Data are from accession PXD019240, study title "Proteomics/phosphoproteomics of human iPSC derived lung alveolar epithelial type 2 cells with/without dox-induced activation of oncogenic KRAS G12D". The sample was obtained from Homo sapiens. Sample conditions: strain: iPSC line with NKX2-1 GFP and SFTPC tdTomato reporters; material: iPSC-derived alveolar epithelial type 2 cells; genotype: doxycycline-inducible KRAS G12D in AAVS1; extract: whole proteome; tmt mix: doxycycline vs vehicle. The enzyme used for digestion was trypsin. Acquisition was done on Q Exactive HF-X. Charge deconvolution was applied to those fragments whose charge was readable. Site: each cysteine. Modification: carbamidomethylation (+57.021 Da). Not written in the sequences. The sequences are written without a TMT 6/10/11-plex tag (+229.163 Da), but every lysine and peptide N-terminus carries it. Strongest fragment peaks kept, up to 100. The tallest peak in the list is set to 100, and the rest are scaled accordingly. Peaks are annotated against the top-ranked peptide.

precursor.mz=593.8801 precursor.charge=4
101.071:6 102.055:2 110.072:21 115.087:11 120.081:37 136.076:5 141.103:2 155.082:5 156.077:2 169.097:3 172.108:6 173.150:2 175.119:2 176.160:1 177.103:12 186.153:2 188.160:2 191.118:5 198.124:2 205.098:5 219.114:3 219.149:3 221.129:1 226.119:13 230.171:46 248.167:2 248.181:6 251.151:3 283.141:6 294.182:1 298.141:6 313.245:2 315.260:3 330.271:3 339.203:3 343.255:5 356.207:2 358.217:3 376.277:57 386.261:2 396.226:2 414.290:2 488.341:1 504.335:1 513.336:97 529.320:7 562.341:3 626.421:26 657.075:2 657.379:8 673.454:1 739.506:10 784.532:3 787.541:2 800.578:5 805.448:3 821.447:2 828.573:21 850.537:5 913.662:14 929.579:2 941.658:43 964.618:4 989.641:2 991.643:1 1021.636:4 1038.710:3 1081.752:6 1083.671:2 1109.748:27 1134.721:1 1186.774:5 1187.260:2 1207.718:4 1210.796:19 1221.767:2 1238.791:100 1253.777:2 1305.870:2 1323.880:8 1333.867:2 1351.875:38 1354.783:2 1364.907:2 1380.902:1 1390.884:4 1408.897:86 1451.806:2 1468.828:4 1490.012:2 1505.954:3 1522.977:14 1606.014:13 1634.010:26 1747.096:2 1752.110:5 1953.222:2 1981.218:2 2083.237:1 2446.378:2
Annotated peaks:
mz,ion
376.28,y1+ +K
513.34,y2+ +H
626.42,y3+ +L
739.51,y4+ +L
964.62,y6+ +PQ
1021.64,y7+ +G
1134.72,y8+ +L
343.26,b1+ +L
828.57,b3+ +QK
941.66,b4+ +L
1038.71,b5+ +P
1109.75,b6+ +A
1238.79,b7+ +E
1351.88,b8+ +L
1408.90,b9+ +G
1505.95,b10+ +P
1634.01,b11+ +Q
1747.10,b12+ +L
850.54,y5-NH3+
1221.77,b7-NH3+
1333.87,b8-H2O+
1390.88,b9-H2O+
315.26,a1+
800.58,a3+
913.66,a4+
1081.75,a6+
1210.80,a7+
1323.88,a8+
1380.90,a9+
1606.01,a11+
141.10,internal-PA-CO
155.08,internal-GP
169.10,internal-PA
198.12,internal-PQ-CO
226.12,internal-PQ
251.15,internal-LH
283.14,internal-GPQ
298.14,internal-PAE
339.20,internal-PQL
396.23,internal-LGPQ
101.07,Imm-Q
102.06,Imm-E
110.07,Imm-H
230.17,cleaved tag
Leading candidate: LQKLPAELGPQLLHK
P(correct): 99%
Molecular formula: C102[13C]12H193N24[15N]3O26 | Calculated mass: 2371.4924 Da | Species: Homo sapiens | Neutral mass: 2371.491 Da | Residues whose order the peaks leave open: Q2-K3